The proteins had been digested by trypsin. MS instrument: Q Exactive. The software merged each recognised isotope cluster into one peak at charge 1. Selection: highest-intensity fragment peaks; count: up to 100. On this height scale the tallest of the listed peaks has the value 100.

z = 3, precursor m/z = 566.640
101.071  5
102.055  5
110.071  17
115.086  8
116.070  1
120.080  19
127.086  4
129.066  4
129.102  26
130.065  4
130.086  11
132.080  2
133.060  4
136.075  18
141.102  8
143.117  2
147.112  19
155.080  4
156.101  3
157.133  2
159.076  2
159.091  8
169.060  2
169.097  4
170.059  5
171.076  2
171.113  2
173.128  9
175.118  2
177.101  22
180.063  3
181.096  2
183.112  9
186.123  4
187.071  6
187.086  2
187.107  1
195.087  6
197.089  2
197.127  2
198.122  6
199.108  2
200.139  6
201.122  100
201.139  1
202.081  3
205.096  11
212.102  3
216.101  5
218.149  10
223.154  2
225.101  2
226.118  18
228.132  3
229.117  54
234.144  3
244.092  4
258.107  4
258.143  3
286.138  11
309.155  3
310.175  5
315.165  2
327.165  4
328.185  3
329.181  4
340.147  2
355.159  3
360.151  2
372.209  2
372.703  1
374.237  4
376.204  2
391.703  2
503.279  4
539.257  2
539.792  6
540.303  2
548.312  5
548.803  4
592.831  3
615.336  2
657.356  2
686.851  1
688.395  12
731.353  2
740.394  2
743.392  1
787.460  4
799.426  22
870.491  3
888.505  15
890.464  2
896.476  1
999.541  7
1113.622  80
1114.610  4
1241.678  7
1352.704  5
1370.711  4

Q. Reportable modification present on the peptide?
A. Modified: yes (carbamidomethylation on K11).

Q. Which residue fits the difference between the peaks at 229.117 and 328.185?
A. Spacing 99.068 -> valine (V), residue mass 99.068.

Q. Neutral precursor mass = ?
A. From (m/z − 1.00728) × 3 we get 1696.898 Da.

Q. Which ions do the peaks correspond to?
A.
147.112,y1
218.149,y2
374.237,y4
503.279,y5
688.395,y6
787.460,y7
888.505,y8
1113.622,y10
592.831,y11++
1241.678,y12
1370.711,y13
229.117,b2
328.185,b3
129.102,y1-H2O
130.086,y1-NH3
200.139,y2-H2O
870.491,y8-H2O
999.541,y9-NH3
548.312,y10-H2O++
548.803,y10-NH3++
1352.704,y13-H2O
310.175,b3-H2O
201.122,a2
129.066,internal-GA
141.102,internal-AP-CO
143.117,internal-VA-CO
159.076,internal-EG-CO
169.060,internal-EG-H2O
169.097,internal-AP
171.113,internal-VA
187.071,internal-EG
198.122,internal-PQ-CO
226.118,internal-PQ
228.132,internal-GVA
258.107,internal-EGA
286.138,internal-VEG
309.155,internal-PQT-H2O
315.165,internal-K[Carbamidomethyl]E
327.165,internal-PQT
329.181,internal-QTV
355.159,internal-EGAP
740.394,internal-PQTVK[Carbamidomethyl]E
101.071,imm(Q)
102.055,imm(E)
201.139,y2-H2O M+1

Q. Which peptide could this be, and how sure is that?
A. DLVEGAPQTVK[Carbamidomethyl]EGVAK
Conf.: probable, 90%
Alternative assignments: nothing close

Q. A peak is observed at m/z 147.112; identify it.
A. That peak, m/z 147.112, is y1: the last residue (K), charge 1+.